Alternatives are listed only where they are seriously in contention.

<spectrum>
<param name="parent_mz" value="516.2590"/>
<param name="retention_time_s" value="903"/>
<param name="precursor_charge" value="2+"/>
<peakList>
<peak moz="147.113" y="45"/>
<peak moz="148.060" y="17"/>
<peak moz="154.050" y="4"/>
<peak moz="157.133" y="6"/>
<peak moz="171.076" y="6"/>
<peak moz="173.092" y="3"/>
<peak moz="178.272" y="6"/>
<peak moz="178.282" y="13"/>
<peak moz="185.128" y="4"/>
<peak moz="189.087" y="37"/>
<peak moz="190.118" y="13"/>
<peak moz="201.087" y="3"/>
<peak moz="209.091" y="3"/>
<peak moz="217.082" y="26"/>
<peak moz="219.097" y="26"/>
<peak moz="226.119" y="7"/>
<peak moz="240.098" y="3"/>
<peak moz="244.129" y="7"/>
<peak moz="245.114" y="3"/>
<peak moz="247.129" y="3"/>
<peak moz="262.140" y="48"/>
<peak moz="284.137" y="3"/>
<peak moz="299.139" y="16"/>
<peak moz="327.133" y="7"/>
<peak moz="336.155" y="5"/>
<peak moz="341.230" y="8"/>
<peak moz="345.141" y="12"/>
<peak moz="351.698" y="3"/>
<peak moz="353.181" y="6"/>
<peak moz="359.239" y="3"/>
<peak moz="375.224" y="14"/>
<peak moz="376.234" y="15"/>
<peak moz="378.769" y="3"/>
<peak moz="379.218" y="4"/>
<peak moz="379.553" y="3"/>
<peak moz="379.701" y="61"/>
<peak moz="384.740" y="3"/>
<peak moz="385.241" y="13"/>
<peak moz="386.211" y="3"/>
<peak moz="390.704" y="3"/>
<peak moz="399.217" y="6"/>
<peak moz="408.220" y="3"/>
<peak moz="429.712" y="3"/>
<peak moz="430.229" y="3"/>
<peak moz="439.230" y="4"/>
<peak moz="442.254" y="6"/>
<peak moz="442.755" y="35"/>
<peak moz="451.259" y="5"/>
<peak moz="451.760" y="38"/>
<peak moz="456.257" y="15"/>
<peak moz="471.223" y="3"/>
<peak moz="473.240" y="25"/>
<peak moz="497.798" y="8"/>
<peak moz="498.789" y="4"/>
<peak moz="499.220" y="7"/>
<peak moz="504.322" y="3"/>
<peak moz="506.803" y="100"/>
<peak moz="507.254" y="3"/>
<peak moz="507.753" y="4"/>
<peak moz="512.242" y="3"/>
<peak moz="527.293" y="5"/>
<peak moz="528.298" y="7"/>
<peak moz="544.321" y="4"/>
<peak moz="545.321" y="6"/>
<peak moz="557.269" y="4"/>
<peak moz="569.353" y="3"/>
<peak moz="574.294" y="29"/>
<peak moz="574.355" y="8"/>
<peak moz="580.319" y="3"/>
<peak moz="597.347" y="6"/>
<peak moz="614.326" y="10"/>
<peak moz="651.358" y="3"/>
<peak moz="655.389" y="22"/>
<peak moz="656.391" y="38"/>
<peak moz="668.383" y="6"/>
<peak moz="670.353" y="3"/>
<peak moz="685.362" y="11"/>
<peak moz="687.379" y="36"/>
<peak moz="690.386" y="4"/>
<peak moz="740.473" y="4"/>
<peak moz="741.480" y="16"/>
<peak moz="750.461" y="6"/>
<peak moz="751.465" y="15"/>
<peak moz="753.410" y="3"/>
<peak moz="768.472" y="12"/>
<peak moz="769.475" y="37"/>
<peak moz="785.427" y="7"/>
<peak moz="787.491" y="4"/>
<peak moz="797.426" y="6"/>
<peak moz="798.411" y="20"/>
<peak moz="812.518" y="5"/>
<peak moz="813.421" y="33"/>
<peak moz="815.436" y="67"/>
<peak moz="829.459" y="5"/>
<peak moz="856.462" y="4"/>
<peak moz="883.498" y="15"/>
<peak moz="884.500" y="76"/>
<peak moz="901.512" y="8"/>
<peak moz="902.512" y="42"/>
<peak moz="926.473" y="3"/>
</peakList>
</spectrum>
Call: SEQIRAQAE (confidence 0.99)
Formula: C41H70N14O17 | Error: -0.9 ppm | Share of listed intensity explained: 29% | Backbone bonds with an ion: 7 of 8 | Neutral mass: 1030.503 Da | Peptide ends: one end was not made by the enzyme | Order taken from the database: S1-E2
Peak annotations:
y1+	148.060
a2+	189.087
y2-H2O+	201.087
b2+	217.082
y2+	219.097
b3-H2O+	327.133
internal-IRA	341.230
b3+	345.141
y7-H2O++	399.217
y7++	408.220
precursor-H2O++	507.254
precursor-H2O++ isotope	507.753
internal-EQIR	527.293
y5-NH3+	557.269
y5+	574.294
b5+	614.326
y6-NH3+	670.353
b6+	685.362
y6+	687.379
a7+	785.427
y7-H2O+	797.426
y7-NH3+	798.411
b7+	813.421
y7+	815.436
y8-H2O+	926.473

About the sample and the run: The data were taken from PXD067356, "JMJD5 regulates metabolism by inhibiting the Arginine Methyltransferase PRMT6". The study covers Homo sapiens and Mus musculus. Sample details: genotype: JMJD5 catalytically dead mutant. For digestion, trypsin was used. Mass spectrometer Orbitrap Fusion Lumos, fragmentation HCD.